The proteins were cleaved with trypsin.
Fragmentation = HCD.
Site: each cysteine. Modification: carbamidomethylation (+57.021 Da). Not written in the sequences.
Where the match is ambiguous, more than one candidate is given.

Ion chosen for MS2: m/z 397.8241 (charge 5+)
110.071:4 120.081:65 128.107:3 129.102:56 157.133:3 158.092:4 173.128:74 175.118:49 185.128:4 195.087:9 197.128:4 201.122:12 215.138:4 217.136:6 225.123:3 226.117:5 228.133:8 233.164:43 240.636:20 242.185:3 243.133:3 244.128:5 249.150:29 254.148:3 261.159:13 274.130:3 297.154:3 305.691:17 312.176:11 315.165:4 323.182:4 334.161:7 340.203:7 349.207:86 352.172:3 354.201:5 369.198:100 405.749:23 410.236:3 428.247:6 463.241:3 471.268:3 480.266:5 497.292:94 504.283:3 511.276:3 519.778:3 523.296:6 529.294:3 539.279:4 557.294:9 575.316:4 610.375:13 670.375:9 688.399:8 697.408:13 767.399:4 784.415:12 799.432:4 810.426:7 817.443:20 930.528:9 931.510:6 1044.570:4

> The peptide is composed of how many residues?
The peptide has 17 residues.

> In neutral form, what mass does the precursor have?
Neutral mass: 1984.084 Da; formula: (m/z − 1.00728) × 5.

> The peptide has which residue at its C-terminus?
Arginine (R).

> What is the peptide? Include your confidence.
- FLDKALELNMLSLKGHR 99%

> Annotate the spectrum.
110.071 -> imm(H), 120.081 -> imm(F), 157.133 -> int(AL-28), 158.092 -> y(1)-17, 173.128 -> int(LS-28), 175.118 -> y(1), 185.128 -> int(AL), 195.087 -> int(GH), 201.122 -> int(LS), 215.138 -> int(LE-28), 225.123 -> int(LE-18), 228.133 -> int(LN), 233.164 -> a(2), 240.636 -> y(4)-17^2, 242.185 -> int(LK), 243.133 -> int(LE), 244.128 -> b(4)-17^2, 249.150 -> y(4)^2, 261.159 -> b(2), 305.691 -> y(5)^2, 312.176 -> y(2), 315.165 -> int(DKA), 323.182 -> int(KGH), 340.203 -> y(6)-18^2, 349.207 -> y(6)^2, 352.172 -> y(3)-17, 369.198 -> y(3), 405.749 -> y(7)^2, 428.247 -> int(LDKA), 471.268 -> y(8)^2, 480.266 -> y(4)-17, 497.292 -> y(4), 504.283 -> b(4), 519.778 -> y(9)-17^2, 575.316 -> b(5), 610.375 -> y(5), 688.399 -> b(6), 697.408 -> y(6), 799.432 -> b(7)-18, 817.443 -> b(7), 930.528 -> b(8), 1044.570 -> b(9)

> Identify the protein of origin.
Phosphoserine aminotransferase (PSAT1, Q9Y617), residues 320 to 336.